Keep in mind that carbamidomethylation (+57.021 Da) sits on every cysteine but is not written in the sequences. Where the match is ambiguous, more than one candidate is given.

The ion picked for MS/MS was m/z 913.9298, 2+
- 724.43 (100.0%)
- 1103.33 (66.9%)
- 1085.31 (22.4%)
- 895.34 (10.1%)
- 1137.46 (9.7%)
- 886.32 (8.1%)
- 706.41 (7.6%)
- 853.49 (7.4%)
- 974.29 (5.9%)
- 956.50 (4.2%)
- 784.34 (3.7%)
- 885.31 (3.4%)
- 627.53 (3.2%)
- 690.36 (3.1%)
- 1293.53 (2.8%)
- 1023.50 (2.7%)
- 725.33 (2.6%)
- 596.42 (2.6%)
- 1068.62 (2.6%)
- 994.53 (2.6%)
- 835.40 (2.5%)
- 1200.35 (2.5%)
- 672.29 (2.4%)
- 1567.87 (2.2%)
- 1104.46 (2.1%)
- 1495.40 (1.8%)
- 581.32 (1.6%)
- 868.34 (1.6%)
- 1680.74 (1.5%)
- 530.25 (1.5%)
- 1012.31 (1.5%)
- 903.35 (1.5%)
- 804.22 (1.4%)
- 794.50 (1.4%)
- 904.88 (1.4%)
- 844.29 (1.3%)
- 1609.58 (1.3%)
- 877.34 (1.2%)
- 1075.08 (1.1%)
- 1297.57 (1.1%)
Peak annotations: y5 530.25, y6 627.53, y7 724.43, y8 853.49, y10 1023.50, y11 1137.46, y13 1293.53, y16 1567.87, y16^2 784.34, b7 690.36, b9 903.35, b10 974.29, b11 1103.33, b12 1200.35, b13 1297.57, b16 1609.58, b17 1680.74, y7-H2O 706.41, y8-H2O 835.40, b7-H2O 672.29, b9-H2O 885.31, b9-NH3 886.32, b10-H2O 956.50, b11-H2O 1085.31, y7 13C 725.33, b11 13C 1104.46
Leading candidate: CVGGCGVNVAEPPPTNAK
Estimated probability: 99%
Modifications: only the fixed ones
Calculated mass: 1825.8451 Da
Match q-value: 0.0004
Source protein: Spider silk-constituting element SpiCE-NMa2A2 (SpiCE-NMa2A1, A0A8X7BKB1)
Location: 45-62
Taxon: Trichonephila clavipes
Measured neutral mass: 1825.845 Da
Order not shown by the fragments: C1-V2, G3-C5, G6-V7, P14-N16

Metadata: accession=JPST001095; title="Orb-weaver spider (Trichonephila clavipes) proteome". The biological material was derived from Trichonephila clavipes. The sample: material: dragline silk. The digesting enzyme was trypsin. These spectra were measured on LTQ Orbitrap. Fragment tolerance: 0.5 m/z.